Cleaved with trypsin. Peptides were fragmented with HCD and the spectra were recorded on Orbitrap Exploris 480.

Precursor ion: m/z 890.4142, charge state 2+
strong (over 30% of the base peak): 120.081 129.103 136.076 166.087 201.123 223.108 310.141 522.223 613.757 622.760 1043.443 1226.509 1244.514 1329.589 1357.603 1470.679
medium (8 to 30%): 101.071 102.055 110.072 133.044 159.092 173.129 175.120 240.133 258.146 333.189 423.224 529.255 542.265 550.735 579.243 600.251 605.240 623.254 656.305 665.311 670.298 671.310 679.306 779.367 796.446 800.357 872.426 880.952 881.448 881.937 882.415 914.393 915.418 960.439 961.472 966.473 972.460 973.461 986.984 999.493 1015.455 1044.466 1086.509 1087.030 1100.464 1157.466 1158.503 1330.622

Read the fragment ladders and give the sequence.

Neutral mass 1778.814 Da (precursor m/z 890.4142, 2+).

y fragments, read from the C-terminus, starting with one water and one proton (19.018):
y1 166.087: +147.069 = F
y2 223.108: +57.021 = G
y3 310.141: +87.033 = S
y4 423.224: +113.083 = L/I
From the end of the y ladder to the whole peptide (MH+): 1356.60 = a stretch that the mass alone does not identify

b series | from N-terminus | start H+ (1.007):
b? 542.265: +541.258 = a stretch that the mass alone does not identify
b? 671.310: +129.045 = E
b? 800.357: +129.047 = E
b? 914.393: +114.036 = N
b? 1043.443: +129.050 = E
b? 1100.464: +57.021 = G
b? 1157.466: +57.002 = G
b? 1244.514: +87.048 = S
b? 1357.603: +113.089 = L/I
b? 1470.679: +113.076 = L/I
What remains between the final b ion and the whole peptide (MH+, less water)? 291.13 = possibly Q + Y (order not shown)

What the steps support is <gap 541.258>EENEGGSLLSGF; they leave the rest open. Mass does not tell L from I, so L stands for either.

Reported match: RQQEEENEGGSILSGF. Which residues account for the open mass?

RQQE accounts for the 541.258 gap (calc. 541.261).
Whole peptide: calculated 1778.807 Da, measured 1778.814.

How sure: almost certain, 99%
Identified fragments: 1357.603 (b12+), 613.757 (b11-H2O++), 1244.514 (b11+), 1226.509 (b11-H2O+), 622.760 (b11++), 1470.679 (b13+), 166.087 (y1+), 1043.443 (b8+), 223.108 (y2+), 120.081 (imm(F)), 310.141 (y3+), 522.223 (b8++), 201.123 (internal SI), 423.224 (y4+), 670.298 (b12-H2O++), 579.243 (b10++), 914.393 (b7+), 800.357 (b6+), 671.310 (b5+), 1157.466 (b10+), 1100.464 (b9+), 240.133 (internal GSI-H2O), 101.071 (imm(Q)), 102.055 (imm(E)), 550.735 (b9++), 779.367 (b14++), 173.129 (internal SI-CO), 679.306 (b12++), 258.146 (internal GSI), 542.265 (b4+)